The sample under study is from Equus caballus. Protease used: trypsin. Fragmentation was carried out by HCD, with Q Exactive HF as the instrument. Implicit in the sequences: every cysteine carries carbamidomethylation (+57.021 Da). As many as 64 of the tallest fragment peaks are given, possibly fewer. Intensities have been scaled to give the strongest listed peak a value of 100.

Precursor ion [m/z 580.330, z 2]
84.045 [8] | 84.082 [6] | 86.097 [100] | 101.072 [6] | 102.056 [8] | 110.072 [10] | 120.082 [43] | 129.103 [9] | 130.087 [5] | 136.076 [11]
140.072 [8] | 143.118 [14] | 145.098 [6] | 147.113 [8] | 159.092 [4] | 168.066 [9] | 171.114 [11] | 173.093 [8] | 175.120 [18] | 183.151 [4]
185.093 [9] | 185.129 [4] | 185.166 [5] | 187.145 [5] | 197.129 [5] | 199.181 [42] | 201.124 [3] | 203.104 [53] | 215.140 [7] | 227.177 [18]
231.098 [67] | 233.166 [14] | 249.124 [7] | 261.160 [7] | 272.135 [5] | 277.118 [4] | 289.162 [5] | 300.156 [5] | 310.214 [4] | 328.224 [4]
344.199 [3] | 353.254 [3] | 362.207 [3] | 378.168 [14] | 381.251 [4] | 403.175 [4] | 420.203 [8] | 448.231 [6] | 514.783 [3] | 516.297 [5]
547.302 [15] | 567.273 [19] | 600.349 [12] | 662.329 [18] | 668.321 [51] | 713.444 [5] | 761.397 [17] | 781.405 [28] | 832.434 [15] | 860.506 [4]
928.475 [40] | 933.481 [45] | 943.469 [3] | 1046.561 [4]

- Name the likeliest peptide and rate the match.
  * LLTAVDVWSR [99%]

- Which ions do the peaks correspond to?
  Imm-L/I at 86.10; Imm-W at 159.09; y1 at 175.12; a2 at 199.18; b2 at 227.18; b3-18 at 310.21; b3 at 328.22; b4-18 at 381.25; y3 at 448.23; y9-18^2 at 514.78; y4 at 547.30; y5 at 662.33; y6 at 761.40; y7 at 832.43; y8 at 933.48; y9 at 1046.56

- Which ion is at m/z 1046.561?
  m/z 1046.561 is identified as y9, representing the last 9 residues (LTAVDVWSR), charge 1+.

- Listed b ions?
  b2 and b3.